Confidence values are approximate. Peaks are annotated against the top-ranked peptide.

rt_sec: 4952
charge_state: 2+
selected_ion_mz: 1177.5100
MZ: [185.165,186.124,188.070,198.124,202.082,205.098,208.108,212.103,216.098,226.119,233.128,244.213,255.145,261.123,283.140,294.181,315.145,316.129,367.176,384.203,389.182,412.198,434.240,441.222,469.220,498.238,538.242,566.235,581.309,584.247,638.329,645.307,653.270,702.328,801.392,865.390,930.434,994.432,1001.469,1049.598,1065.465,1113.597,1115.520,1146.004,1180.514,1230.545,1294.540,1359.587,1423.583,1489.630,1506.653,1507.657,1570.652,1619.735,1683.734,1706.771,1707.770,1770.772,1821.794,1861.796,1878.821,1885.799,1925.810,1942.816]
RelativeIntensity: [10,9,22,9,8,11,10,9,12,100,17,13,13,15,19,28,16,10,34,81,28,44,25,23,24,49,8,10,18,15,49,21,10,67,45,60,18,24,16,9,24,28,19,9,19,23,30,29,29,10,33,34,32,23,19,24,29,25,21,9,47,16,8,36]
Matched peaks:
mz,ion
294.181,y2 +FK
498.238,y4 +GM(+15.99)
645.307,y5 +F
702.328,y6 +G
865.390,y7 +Y
994.432,y8 +E
1065.465,y9 +A
1294.540,y11 +DN
1423.583,y12 +E
1570.652,y13 +F
1683.734,y14 +L
1770.772,y15 +S
1885.799,y16 +N(+0.98)
1942.816,y17 +G
226.119,b3 +GPA
412.198,b4 +W
469.220,b5 +G
584.247,b6 +N(+0.98)
1489.630,b14
434.240,y4-CH4SO
581.309,y5-CH4SO
638.329,y6-CH4SO
801.392,y7-CH4SO
930.434,y8-CH4SO
1001.469,y9-CH4SO
1115.520,y10-CH4SO
1230.545,y11-CH4SO
1359.587,y12-CH4SO
1506.653,y13-CH4SO
1619.735,y14-CH4SO
1706.771,y15-CH4SO
1821.794,y16-CH4SO
1878.821,y17-CH4SO
208.108,b3-H2O
566.235,b6-H2O
653.270,b7-H2O
198.124,a3
384.203,a4
441.222,a5
205.098,internal GF
315.145,internal AWG
1507.657,y13-CH4SO iso1
1707.770,y15-CH4SO iso1
Putative peptide: GPAWGN(+0.98)SLFEDNAEYGFGM(+15.99)FK, probability 0.99
Modifications: deamidation on N6 and oxidation on M19 | Molecular formula: C108H144N24O34S | Precursor error: +2.4 ppm | Intensity explained: 80% | Cleavages seen: 15 of 20 | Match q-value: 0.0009 | From protein: pyruvate dehydrogenase (NADP(+)) (EHI_051060, C4LTX6) | Residues: 852-872 | Residues the ladder does not order: G1-A3, D11-N12, G18-M19, F20-K21

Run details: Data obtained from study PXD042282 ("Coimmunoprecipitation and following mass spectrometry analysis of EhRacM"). Sampled organism(s): Entamoeba histolytica HM-1:IMSS. Experimental condition: strain: HM-1:IMSS; material: trophozoites; genotype: empty vector (pEhEx-HA mock); treatment: DSP crosslinking; medium: BIS medium; extract: anti-HA co-immunoprecipitation eluate. Proteins were cut into peptides with trypsin. The spectra were recorded on Orbitrap Fusion Lumos.